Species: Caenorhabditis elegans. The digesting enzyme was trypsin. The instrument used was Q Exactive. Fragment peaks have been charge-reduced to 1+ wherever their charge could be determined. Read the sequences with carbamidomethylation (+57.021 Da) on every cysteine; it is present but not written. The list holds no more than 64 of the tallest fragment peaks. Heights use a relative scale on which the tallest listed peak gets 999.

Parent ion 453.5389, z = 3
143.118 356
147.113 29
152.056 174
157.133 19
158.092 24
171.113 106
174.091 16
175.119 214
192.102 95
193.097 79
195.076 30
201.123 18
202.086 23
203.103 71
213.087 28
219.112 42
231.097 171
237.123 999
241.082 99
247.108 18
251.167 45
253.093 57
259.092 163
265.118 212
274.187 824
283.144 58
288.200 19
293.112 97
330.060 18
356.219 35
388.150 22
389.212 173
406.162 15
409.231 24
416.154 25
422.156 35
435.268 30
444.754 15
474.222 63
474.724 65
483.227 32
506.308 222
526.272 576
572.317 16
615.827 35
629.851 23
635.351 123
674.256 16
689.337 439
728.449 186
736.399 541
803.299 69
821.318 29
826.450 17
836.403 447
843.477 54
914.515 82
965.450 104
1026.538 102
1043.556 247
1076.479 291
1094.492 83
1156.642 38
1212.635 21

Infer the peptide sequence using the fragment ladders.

Precursor record: m/z 453.5389 | charge 3+ | neutral mass 1357.595 Da.

Reading from the C-terminal end, the y series starts at water plus a proton (19.018):
y1 175.119: +156.101 = R
y2 274.187: +99.068 = V
y3 389.212: +115.025 = D
y4 526.272: +137.060 = H
y5 689.337: +163.065 = Y
y6 836.403: +147.066 = F
y7 965.450: +129.047 = E
y8 1094.492: +129.042 = E
Step from the last y ion to MH+: 264.11 = a gap consistent with T + Y

Combined: <gap 264.11>EEFYHDVR. These steps give only the mass of each gap.

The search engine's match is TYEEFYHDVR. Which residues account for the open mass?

264.11 = TY (calculated 264.111)
The peptide's calculated mass is 1357.594 Da.

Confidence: 99%
Explained peaks:
175.119 y1 +R
274.187 y2 +V
389.212 y3 +D
526.272 y4 +H
689.337 y5 +Y
836.403 y6 +F
965.450 y7 +E
483.227 y7++
1094.492 y8 +E
265.118 b2 +TY
158.092 y1-NH3
474.222 y7-H2O++
1076.479 y8-H2O
247.108 b2-H2O
237.123 a2
231.097 int. EE-CO
241.082 int. EE-H2O
253.093 int. HD
259.092 int. EE
293.112 int. YE
388.150 int. EEF-H2O
406.162 int. EEF
416.154 int. YHD
422.156 int. YEE
474.724 y7-H2O++ isotope